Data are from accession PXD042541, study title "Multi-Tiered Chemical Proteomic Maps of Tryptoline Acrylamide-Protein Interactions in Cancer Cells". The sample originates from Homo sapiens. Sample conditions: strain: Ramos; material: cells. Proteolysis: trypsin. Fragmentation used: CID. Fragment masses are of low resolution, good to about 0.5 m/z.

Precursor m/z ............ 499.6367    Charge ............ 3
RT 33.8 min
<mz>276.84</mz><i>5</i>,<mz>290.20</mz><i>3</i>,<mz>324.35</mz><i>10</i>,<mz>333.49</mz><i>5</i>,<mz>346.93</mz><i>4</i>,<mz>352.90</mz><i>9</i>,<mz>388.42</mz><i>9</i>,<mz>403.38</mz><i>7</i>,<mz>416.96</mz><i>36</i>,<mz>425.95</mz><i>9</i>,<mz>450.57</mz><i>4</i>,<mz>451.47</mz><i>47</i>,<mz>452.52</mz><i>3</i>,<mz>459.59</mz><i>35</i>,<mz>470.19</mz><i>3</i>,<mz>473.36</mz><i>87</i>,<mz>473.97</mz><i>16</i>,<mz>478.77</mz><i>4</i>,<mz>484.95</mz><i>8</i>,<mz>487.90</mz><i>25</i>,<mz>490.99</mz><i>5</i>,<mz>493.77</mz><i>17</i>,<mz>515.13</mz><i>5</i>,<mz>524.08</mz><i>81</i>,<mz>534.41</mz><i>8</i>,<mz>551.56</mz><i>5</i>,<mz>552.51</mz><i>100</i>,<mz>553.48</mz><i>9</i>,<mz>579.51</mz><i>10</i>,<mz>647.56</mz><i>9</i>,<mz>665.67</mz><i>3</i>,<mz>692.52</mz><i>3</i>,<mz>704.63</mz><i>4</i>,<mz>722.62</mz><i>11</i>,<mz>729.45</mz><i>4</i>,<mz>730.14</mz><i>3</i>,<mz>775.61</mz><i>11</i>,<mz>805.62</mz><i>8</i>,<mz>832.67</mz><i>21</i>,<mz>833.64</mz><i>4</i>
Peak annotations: 451.47 [y1 +K[+304.2071]]; 552.51 [y2 +T]; 276.84 [y2^2]; 665.67 [y3 +I]; 333.49 [y3^2]; 722.62 [y4 +G]; 425.95 [y5^2 +Q]; 534.41 [b2 +[+304.2071]-DN]; 775.61 [b4 +IQ]; 388.42 [b4^2]; 416.96 [b5^2 +G]; 473.36 [b6^2 +I]; 524.08 [b7^2 +T]; 704.63 [y4-H2O]; 352.90 [y4-H2O^2]; 324.35 [b3^2 or y3-H2O^2]; 647.56 [b3 or y3-H2O]; 832.67 [b5 or y5-H2O]; 493.77 [precursor-H2O^3]; 452.52 [y1 13C]; 553.48 [y2 13C]
Possible peptides:
#1 [+304.2071]-DNIQGITK[+304.2071]	90%
Mods: a TMTpro tag on the N-terminus and a TMTpro tag on K8
Calculated monoisotopic mass: 1495.8855 Da
Error: +1.8 ppm